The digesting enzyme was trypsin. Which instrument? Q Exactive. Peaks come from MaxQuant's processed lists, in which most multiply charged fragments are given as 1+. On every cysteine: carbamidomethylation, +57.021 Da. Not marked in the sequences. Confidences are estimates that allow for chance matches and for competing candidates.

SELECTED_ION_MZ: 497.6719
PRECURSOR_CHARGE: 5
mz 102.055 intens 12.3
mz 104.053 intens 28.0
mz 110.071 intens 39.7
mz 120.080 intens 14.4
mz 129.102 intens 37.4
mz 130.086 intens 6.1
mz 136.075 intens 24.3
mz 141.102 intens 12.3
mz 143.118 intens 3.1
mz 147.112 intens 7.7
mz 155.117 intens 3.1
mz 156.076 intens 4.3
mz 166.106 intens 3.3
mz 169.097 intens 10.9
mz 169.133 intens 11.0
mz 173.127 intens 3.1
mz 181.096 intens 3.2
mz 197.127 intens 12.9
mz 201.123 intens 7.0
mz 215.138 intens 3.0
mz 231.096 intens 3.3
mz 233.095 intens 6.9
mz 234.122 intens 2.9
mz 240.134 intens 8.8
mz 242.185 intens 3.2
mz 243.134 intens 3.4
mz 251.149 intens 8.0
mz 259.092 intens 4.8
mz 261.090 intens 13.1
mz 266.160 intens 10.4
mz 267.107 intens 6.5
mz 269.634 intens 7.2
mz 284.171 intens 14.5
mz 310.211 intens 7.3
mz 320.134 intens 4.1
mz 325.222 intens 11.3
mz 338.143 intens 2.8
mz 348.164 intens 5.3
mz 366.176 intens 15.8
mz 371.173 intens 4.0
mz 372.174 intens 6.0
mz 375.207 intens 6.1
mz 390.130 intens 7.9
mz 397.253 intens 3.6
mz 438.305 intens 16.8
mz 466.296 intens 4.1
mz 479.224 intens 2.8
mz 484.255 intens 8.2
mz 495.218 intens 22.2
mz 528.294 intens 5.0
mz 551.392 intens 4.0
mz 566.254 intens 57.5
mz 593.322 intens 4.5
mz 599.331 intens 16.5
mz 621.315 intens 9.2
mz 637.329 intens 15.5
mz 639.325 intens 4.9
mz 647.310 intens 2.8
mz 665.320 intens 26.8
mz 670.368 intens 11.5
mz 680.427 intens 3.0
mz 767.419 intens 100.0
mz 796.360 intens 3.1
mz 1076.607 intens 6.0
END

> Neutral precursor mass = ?
Using (m/z − 1.00728) × 5, the mass is 2483.323 Da.

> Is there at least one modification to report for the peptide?
Modifications to report: none.

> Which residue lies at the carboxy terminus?
K = lysine.

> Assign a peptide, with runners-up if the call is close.
DLHEAVMEEIIKPVIPAAMLHK 0.99

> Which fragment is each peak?
immonium E at 102.055, immonium M at 104.053, immonium H at 110.071, y1-H2O at 129.102, y1-NH3 at 130.086, int PA-CO at 141.102, y1 at 147.112, int PA at 169.097, int PV-CO at 169.133, int PV at 197.127, a2 at 201.123, int EI-CO at 215.138, int EE-CO at 231.096, int ME-CO at 233.095, int PAA at 240.134, int IK at 242.185, int EI at 243.134, int LH at 251.149, int EE at 259.092, int ME at 261.090, y2-H2O at 266.160, int HE at 267.107, y2 at 284.171, int PVI at 310.211, int HEA-H2O at 320.134, int KPV at 325.222, int HEA at 338.143, b3-H2O at 348.164, b3 at 366.176, int PAAM at 371.173, int EEI at 372.174, int MEE at 390.130, y3 at 397.253, int IKPV at 438.305, int PAAML at 484.255, b4 at 495.218, y4 at 528.294, b5 at 566.254, y5 at 599.331, int PAAMLH at 621.315, a6 at 637.329, b6-H2O at 647.310, b6 at 665.320, y6 at 670.368, y7 at 767.419, b7 at 796.360

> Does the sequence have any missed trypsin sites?
Missed cleavages: none.

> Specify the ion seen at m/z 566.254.
m/z 566.254 is due to b5, that is, the first 5 residues (DLHEA), charge 1+.

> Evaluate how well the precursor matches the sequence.
m/z calculated: 497.6729. Resulting error: -2.0 ppm.